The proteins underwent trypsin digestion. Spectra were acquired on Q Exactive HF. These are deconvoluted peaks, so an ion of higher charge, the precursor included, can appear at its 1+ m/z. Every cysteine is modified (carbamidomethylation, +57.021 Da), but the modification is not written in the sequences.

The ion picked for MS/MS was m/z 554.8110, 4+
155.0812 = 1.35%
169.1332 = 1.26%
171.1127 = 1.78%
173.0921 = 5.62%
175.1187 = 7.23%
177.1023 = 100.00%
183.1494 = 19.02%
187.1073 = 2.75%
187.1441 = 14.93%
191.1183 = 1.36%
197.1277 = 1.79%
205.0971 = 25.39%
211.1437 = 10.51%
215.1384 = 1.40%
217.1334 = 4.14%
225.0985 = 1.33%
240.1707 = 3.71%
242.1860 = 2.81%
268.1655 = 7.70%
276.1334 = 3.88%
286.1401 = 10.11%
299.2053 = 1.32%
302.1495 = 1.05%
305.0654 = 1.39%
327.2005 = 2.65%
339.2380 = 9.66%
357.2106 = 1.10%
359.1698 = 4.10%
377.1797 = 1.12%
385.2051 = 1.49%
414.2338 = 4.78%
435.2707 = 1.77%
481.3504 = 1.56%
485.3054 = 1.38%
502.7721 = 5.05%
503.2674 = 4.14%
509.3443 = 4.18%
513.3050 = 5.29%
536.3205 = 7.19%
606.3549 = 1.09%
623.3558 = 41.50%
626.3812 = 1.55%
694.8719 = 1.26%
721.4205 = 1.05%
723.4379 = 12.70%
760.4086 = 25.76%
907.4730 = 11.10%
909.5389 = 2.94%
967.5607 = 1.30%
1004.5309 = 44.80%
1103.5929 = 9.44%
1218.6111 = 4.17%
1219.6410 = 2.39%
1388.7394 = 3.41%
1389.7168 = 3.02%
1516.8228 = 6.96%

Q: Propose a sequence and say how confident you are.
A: GFATIPLKGIDVPFHSTFLR - 0.99

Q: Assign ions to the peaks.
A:
155.0812 AT-H2O internal
169.1332 VP-CO internal
171.1127 GI internal
173.0921 AT internal
175.1187 y1
177.1023 a2
183.1494 IP-CO internal
187.1441 TI-CO internal
197.1277 VP internal
205.0971 b2
211.1437 IP internal
215.1384 TI internal
225.0985 HS internal
242.1860 LK internal
276.1334 b3
286.1401 GID internal
299.2053 LKG internal
339.2380 PLK internal
359.1698 b4-H2O
377.1797 b4
385.2051 GIDV internal
414.2338 KGID internal
435.2707 y3
502.7721 y8(2+)
509.3443 PLKGI internal
536.3205 y4
623.3558 y5
694.8719 y12(2+)
760.4086 y6
907.4730 y7
1004.5309 y8
1103.5929 y9
1218.6111 y10
1388.7394 y12
1516.8228 y13

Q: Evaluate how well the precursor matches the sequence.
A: Theoretical m/z 554.8111; mass error -0.2 ppm.

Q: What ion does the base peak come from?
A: m/z: 177.1023 | Ion: a2 | Description: the first 2 residues (GF), charge 1+, minus CO

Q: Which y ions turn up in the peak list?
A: y1, y3, y4, y5, y6, y7, y8, y9, y10, y12 and y13.

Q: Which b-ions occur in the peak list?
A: b2, b3 and b4.